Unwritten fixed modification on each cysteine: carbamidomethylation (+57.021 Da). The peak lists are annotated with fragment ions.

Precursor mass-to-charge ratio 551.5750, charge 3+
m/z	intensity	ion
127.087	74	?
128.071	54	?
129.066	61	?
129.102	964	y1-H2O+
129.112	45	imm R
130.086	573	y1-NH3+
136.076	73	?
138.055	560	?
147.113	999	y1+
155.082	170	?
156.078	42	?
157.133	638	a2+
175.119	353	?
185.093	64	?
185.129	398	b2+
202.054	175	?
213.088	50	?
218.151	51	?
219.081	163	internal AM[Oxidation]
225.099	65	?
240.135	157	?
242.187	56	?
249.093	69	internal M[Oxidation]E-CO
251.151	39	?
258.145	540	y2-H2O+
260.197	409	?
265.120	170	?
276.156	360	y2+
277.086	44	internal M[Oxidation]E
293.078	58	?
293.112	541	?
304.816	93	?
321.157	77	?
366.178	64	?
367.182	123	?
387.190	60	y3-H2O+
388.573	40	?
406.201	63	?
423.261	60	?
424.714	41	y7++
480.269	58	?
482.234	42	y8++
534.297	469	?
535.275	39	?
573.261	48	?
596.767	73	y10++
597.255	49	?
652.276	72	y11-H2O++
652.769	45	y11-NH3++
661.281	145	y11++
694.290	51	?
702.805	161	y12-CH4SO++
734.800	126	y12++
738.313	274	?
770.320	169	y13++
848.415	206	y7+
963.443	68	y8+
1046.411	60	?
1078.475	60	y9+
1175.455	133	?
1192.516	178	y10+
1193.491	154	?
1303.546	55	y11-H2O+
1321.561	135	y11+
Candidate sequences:
1) IAM[Oxidation]ENDDGRTEEEK - almost certain
PTMs: oxidation on M3 | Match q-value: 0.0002 | Measured neutral mass: 1651.703 Da | Order not fixed by the main ion series: G8-E12

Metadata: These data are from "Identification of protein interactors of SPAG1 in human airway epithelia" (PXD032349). Sampled organism(s): Homo sapiens. Protease used: trypsin. Instrument: Q Exactive HF; fragmentation: HCD.